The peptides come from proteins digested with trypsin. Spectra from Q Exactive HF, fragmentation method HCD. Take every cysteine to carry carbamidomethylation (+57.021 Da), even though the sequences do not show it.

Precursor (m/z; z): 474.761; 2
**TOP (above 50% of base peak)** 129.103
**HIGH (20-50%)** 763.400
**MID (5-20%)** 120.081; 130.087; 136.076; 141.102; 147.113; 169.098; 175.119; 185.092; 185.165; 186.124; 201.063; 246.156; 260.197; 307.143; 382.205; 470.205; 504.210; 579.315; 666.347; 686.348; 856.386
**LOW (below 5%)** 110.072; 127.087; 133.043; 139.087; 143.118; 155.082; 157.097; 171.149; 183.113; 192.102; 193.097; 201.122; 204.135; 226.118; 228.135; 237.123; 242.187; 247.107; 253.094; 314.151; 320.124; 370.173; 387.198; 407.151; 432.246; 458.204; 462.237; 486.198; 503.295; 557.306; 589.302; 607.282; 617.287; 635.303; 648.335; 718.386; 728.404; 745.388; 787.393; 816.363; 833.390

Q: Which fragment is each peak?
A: 120.081 [Imm-F], 129.103 [y_1-H2O], 130.087 [y_1-NH3], 147.113 [y_1], 169.098 [b_2-NH3], 186.124 [b_2], 242.187 [y_2-H2O], 260.197 [y_2], 320.124 [internal FGD], 382.205 [y_7 2+], 432.246 [y_4], 504.210 [internal PSFGD], 579.315 [y_5], 648.335 [y_6-H2O], 666.347 [y_6], 745.388 [y_7-H2O], 763.400 [y_7]

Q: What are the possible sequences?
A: GKPSFGDLK, probability 0.99